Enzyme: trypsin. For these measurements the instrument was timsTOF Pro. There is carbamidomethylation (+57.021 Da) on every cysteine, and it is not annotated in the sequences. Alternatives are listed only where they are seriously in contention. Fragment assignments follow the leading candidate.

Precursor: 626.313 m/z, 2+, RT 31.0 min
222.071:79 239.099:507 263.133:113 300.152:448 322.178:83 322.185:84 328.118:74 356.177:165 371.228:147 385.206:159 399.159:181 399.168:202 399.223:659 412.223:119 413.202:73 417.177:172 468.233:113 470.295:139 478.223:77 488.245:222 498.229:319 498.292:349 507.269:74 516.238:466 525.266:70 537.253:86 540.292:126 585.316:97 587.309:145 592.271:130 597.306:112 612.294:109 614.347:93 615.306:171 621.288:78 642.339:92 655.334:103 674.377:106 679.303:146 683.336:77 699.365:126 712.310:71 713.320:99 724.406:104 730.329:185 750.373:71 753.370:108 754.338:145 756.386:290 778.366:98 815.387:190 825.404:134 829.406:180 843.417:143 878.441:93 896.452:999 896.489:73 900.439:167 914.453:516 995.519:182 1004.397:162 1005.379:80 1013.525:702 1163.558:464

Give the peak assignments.
- y2 +YG, 239.099
- y9, 754.338
- b3 +AID, 300.152
- b4 +V, 399.223
- b5 +V, 498.292
- b6 +S, 585.316
- b7 +G, 642.339
- b8 +G, 699.365
- b9 +G, 756.386
- b10 +S, 843.417
- b11 +A, 914.453
- b12 +V, 1013.525
- y5-H2O, 478.223
- y7-H2O, 592.271
- b10-H2O, 825.404
- b11-H2O, 896.452
- b12-H2O, 995.519
- a4, 371.228
- a5, 470.295
- a7, 614.347

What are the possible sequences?
- AIDVVSGGGSAVYG [99%]

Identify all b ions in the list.
b3, b4, b5, b6, b7, b8, b9, b10, b11 and b12.

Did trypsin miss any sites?
Count: 0.

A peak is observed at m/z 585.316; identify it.
At m/z 585.316 the ion is b6, which denotes the first 6 residues (AIDVVS), charge 1+.